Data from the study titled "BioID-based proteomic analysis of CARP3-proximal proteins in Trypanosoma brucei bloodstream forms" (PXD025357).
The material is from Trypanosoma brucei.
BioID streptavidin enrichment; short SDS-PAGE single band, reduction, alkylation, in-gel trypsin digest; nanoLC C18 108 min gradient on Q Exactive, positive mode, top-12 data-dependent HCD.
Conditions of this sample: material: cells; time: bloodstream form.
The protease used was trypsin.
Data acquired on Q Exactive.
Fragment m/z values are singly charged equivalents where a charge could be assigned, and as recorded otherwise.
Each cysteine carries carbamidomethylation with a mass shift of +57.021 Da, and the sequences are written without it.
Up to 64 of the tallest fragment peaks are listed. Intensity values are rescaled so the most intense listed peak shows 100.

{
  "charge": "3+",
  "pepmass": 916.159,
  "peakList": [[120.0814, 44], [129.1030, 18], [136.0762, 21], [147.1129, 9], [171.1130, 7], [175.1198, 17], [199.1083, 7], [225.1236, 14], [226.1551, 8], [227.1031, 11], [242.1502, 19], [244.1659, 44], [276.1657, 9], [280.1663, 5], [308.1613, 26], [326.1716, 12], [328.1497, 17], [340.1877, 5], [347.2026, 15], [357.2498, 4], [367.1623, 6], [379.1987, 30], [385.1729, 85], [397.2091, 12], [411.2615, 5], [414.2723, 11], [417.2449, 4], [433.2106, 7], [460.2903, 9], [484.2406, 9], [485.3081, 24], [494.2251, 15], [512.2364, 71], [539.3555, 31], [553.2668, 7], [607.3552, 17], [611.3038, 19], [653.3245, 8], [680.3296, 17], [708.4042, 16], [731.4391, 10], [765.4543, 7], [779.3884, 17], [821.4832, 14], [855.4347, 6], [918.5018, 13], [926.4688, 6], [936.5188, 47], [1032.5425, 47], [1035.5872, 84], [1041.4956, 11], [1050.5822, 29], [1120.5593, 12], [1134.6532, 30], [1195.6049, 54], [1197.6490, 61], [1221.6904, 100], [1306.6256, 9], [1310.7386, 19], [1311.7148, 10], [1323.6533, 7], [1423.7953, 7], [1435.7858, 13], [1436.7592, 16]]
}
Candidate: KPVTLPEIGDFILQYDGEFVAGLPK - near certain
Modifications: none | Elemental formula: C130H200N28O37 | Calculated monoisotopic mass: 2745.4629 Da | Intensity explained: 45% | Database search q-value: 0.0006 | From protein: MORN repeat (Tb03.26J7.480, Q580L5) | Residues: 311-335 | Species: Trypanosoma brucei | Order not shown by the fragments: K1-P2, V3-L5, P6-E7, I8-D10, D16-E18, F19-V20
Identified fragments:
- 120.08: Imm-F
- 129.10: y1-H2O
- 136.08: Imm-Y
- 147.11: y1
- 226.16: b2
- 242.15: int. AGL
- 244.17: y2
- 340.19: int. LPE
- 357.25: y3
- 397.21: int. PEIG
- 411.26: int. PVTL
- 414.27: y4
- 433.21: int. IGDF
- 485.31: y5
- 512.24: int. PEIGD
- 539.36: b5
- 653.32: y12-H2O 2+
- 731.44: y7
- 765.45: b7
- 926.47: y17-NH3 2+
- 1032.54: y10
- 1050.58: b10
- 1195.60: y11
- 1197.65: b11
- 1306.63: y12-NH3
- 1310.74: b12
- 1323.65: y12
- 1436.76: y13